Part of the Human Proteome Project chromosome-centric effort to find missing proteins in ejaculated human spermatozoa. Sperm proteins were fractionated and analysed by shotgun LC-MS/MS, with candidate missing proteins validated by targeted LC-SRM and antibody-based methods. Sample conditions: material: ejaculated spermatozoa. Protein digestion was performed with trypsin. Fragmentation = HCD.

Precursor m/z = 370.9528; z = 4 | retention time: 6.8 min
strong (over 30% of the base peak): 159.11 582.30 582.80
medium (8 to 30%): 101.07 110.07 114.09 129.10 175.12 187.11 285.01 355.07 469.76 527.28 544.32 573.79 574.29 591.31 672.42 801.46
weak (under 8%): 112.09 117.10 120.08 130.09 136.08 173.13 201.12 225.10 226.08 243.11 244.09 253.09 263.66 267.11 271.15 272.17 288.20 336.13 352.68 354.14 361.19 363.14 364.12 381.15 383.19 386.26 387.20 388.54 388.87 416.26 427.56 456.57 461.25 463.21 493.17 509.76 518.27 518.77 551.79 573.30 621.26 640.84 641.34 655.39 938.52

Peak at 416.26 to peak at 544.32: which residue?
The gap is 128.06, which matches glutamine (Q), residue mass 128.06.

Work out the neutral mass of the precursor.
Evaluating 4 × (m/z − 1.00728) gives 1479.782 Da.

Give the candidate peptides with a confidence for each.
ISVQDHEKQQLR
How sure: confident, 99%

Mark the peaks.
imm Q (101.07), imm H (110.07), imm R-NH3 (112.09), internal SV-CO (159.11), a2 (173.13), y1 (175.12), internal SV (187.11), b2 (201.12), internal DH-CO (225.10), internal QD (244.09), internal DH (253.09), internal HE (267.11), y2 (288.20), internal QDH (381.15), y3 (416.26), y10(3+) (427.56), y11(3+) (456.57), y7-NH3(2+) (461.25), y7(2+) (469.76), y8-H2O(2+) (518.27), y8-NH3(2+) (518.77), y8(2+) (527.28), y4 (544.32), y9-H2O(2+) (582.30), y9-NH3(2+) (582.80), y9(2+) (591.31), y10(2+) (640.84), y10(2+) M+1 (641.34), y5-NH3 (655.39), y5 (672.42), y6 (801.46), y7 (938.52)

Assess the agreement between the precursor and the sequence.
Expected m/z 370.9521; deviation +1.8 ppm.

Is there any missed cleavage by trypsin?
1 in total, after K8.

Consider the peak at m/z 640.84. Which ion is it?
mz=640.84; ion=y10(2+); description=the last 10 residues (VQDHEKQQLR), charge 2+